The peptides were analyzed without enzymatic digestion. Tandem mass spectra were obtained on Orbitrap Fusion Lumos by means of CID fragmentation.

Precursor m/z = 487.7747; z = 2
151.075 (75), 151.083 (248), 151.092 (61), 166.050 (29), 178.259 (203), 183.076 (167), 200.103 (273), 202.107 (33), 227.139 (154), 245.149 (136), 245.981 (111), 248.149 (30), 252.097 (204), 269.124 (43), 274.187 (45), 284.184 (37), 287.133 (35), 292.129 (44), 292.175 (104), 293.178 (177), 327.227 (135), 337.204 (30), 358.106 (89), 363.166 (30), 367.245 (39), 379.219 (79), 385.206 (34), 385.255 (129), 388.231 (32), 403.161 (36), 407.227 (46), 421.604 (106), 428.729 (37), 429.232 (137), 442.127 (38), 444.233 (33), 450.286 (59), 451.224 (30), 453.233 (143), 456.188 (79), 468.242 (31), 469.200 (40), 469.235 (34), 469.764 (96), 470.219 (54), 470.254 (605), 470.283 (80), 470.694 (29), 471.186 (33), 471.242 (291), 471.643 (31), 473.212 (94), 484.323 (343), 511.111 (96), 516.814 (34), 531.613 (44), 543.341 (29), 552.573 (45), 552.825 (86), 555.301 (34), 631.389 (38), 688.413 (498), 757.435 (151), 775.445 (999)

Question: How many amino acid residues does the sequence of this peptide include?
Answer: 9 residues in total.

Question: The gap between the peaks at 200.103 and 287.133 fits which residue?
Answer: Subtraction gives 87.030, which matches the residue mass of serine (S) (87.032).

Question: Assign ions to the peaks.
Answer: 274.187 y2+ | 484.323 y4+ | 631.389 y5+ | 688.413 y6+ | 775.445 y7+ | 388.231 y7++ | 200.103 b2+ | 287.133 b3+ | 429.232 b8++ | 757.435 y7-H2O+ | 379.219 y7-H2O++ | 183.076 b2-NH3+ | 269.124 b3-H2O+ | 473.212 b5-H2O+ | 292.129 int. SGF | 367.245 int. PLR

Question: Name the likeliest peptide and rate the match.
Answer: AQSGFPLRV
Estimated probability: 99%